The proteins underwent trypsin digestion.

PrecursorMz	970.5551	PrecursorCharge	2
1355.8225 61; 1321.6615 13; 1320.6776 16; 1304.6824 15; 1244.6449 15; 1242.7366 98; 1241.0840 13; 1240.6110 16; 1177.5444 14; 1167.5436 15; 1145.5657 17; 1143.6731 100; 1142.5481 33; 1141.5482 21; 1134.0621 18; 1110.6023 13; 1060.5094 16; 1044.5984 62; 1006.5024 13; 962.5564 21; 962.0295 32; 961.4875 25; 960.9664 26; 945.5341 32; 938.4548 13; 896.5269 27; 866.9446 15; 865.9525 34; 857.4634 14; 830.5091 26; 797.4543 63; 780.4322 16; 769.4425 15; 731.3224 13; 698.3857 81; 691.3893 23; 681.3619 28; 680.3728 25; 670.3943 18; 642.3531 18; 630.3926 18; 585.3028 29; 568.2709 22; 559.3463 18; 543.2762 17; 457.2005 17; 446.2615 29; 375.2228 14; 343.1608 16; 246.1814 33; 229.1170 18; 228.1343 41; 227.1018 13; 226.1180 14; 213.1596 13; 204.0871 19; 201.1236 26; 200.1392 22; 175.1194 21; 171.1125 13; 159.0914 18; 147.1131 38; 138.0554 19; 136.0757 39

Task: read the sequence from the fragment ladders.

The precursor ion (m/z 970.5551, charge 2+) has a neutral mass of 1939.096 Da.

From the C-terminus, the y series, with water plus one proton (19.018) as its origin:
y1 147.1131: +128.0953 = K
y2 246.1814: +99.0683 = V
y3 375.2228: +129.0414 = E
y4 446.2615: +71.0387 = A
y5 559.3463: +113.0848 = L/I
y6 630.3926: +71.0463 = A
y8 830.5091: +200.1165 = a gap that fits L/I + S, or T + V (order open)
y9 945.5341: +115.0250 = D
y10 1044.5984: +99.0643 = V
y11 1143.6731: +99.0747 = V
y12 1242.7366: +99.0635 = V
y13 1355.8225: +113.0859 = L/I
What is left from the last y ion to MH+: 584.28 = a gap, not read here

b series read N-terminus first; origin at a proton (1.007):
b2 228.1343: +227.1270 = a gap that fits A + R, or L/I + N, or Q + V (order open)
b3 343.1608: +115.0265 = D
b4 457.2005: +114.0397 = N
b5 585.3028: +128.1023 = K
b6 698.3857: +113.0829 = L/I
b7 797.4543: +99.0686 = V
b8 896.5269: +99.0726 = V
b10 1110.6023: +214.0754 = a gap that fits D + V (order open)

Sequence with mass gaps: (227.1270 Da)DNKLVVVD(200.1165 Da)ALAEVK. Each L may be isoleucine.

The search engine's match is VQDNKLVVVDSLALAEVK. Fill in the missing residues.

227.1270 = VQ (calculated 227.127)
200.1165 = SL (calculated 200.116)
Whole peptide: calculated 1939.099 Da, measured 1939.096.

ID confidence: firm, 99%
Peak identities: y1 = 147.11 | a2 = 200.14 | int. SL = 201.12 | int. LV = 213.16 | b2 = 228.13 | int. EV = 229.12 | y2 = 246.18 | b3 = 343.16 | y3 = 375.22 | y4 = 446.26 | b4 = 457.20 | y5 = 559.35 | b5-NH3 = 568.27 | b5 = 585.30 | y6 = 630.39 | a6 = 670.39 | b6-H2O = 680.37 | b6-NH3 = 681.36 | b13^2+ = 691.39 | b6 = 698.39 | b7-NH3 = 780.43 | b7 = 797.45 | y8 = 830.51 | b8 = 896.53 | y9 = 945.53 | prec-NH3^2+ = 962.03 | y10 = 1044.60 | b10 = 1110.60 | y11 = 1143.67 | y12 = 1242.74 | y13 = 1355.82